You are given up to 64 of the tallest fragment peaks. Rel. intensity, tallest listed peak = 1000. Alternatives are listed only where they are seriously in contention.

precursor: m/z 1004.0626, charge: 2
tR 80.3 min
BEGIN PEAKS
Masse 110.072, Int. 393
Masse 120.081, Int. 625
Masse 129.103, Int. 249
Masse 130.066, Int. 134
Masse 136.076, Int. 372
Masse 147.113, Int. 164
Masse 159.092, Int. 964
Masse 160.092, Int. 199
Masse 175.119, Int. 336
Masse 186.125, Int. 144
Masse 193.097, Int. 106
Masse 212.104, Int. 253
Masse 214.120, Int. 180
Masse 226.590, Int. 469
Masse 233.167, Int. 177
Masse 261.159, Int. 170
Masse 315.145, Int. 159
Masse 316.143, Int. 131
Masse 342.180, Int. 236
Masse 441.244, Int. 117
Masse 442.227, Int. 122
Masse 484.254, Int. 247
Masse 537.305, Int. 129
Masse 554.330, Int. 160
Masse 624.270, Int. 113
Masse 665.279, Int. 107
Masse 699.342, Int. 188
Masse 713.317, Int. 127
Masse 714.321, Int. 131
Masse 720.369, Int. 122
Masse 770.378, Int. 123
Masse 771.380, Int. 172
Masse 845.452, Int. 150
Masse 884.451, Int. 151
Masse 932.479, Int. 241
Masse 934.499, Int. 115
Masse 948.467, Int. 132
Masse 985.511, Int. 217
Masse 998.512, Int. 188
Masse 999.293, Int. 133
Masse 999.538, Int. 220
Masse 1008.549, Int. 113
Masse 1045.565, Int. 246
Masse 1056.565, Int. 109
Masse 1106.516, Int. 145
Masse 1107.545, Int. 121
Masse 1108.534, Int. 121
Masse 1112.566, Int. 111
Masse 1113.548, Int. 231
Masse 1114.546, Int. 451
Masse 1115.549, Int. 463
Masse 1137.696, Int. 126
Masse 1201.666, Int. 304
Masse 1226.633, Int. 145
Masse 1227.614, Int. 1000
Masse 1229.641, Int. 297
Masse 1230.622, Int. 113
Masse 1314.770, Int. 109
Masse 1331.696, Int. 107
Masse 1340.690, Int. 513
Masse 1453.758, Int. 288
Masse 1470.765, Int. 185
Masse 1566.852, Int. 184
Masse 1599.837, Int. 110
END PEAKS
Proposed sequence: NVGAVLILPEGFELAPPDR (0.85); or something unlisted (0.15)
PTMs: none; Theoretical neutral mass: 2006.0837 Da; Share of listed intensity explained: 29%; Cleavages seen: 8 of 18; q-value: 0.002; Observed mass: 2006.111 Da; Peptide ends: one end was not made by the enzyme; Residues the ladder does not order: N1-V2, G3-A4, P9-A15, P16-D18
Ion assignments:
120.08  imm(F)
175.12  y1
186.13  a2
214.12  b2
342.18  b4
441.24  b5
484.25  y4
537.31  b6-NH3
554.33  b6
1227.61  y11
1340.69  y12
1453.76  y13
1566.85  y14

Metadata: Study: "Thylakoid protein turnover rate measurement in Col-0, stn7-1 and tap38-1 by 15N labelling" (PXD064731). The sample material stems from Arabidopsis thaliana. Proteolysis was carried out with trypsin. The instrument in this experiment was Orbitrap Exploris 240; ions were fragmented by HCD.